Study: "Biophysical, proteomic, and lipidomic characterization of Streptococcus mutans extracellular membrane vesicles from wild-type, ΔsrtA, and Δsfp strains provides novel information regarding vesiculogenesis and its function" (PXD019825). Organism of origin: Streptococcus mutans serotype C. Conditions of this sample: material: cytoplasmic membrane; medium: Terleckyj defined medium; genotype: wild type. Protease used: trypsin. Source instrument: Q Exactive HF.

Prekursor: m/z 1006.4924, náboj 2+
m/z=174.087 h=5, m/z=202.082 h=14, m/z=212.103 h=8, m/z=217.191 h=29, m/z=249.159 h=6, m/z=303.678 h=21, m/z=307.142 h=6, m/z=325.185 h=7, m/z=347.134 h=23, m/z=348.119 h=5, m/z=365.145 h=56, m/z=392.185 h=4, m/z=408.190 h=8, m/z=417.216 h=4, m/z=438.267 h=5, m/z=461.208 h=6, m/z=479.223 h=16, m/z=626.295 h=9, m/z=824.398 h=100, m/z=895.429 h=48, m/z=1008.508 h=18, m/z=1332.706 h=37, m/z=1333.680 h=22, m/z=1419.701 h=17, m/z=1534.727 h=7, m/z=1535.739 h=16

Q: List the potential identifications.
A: NSYIDSPNLLAPTFATC[Carbamidomethyl]K 0.99

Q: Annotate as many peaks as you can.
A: 174.087 is a2, 202.082 is b2, 212.103 is int PN, 307.142 is y2, 325.185 is int PNL, 347.134 is b3-H2O, 348.119 is b3-NH3, 365.145 is b3, 408.190 is y3, 438.267 is int PNLL, 461.208 is b4-NH3, 479.223 is y4, 626.295 is y5, 824.398 is y7, 895.429 is y8, 1008.508 is y9, 1332.706 is y12, 1534.727 is y14

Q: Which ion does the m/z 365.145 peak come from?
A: The peak at m/z 365.145 belongs to b3, i.e. the first 3 residues (NSY), charge 1+.

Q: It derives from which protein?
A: Methylenetetrahydrofolate--tRNA-(uracil-5-)-methyltransferase TrmFO (trmFO, P05428), residues 322 to 339.